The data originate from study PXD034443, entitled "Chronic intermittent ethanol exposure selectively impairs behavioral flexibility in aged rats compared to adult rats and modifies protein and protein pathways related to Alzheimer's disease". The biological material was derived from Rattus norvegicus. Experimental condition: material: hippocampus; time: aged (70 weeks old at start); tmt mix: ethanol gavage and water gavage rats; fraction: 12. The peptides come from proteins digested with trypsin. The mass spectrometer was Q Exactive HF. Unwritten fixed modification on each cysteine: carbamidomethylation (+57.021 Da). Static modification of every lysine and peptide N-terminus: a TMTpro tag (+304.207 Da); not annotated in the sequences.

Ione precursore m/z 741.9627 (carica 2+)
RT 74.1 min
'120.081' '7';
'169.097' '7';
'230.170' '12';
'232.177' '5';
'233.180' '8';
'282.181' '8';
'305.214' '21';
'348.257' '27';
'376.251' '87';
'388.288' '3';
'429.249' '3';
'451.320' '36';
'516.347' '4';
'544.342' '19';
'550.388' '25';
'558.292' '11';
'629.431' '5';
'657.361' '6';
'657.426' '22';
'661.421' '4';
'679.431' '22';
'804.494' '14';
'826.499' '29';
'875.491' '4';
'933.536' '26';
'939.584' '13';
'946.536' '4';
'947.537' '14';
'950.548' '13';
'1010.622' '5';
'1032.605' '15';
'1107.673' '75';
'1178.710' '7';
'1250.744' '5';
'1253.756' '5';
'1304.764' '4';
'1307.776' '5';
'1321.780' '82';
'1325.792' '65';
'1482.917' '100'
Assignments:
120.081  F immonium
169.097  internal PA
282.181  internal PAL
305.214  whole tag
348.257  a1
376.251  b1
429.249  internal PALF
451.320  y1
516.347  a3
544.342  b3
550.388  y2
558.292  internal PALFE
629.431  a4
657.361  internal PALFEV
657.426  b4
661.421  y3-18
679.431  y3
804.494  b5
826.499  y4
933.536  b6
939.584  y5
1010.622  y6
1032.605  b7
1107.673  y7
1482.917  p
Peptide call: APALFEVK, 99%
Modifications: only the fixed ones
Formula: C58[13C]14H117N11[15N]4O17
Mass error: +0.4 ppm
Bond coverage: 7 of 7
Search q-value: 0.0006
From protein: Lysosome-associated membrane glycoprotein 1 (Lamp1, P14562)
Protein positions: 22-29
Termini: one end was not made by the enzyme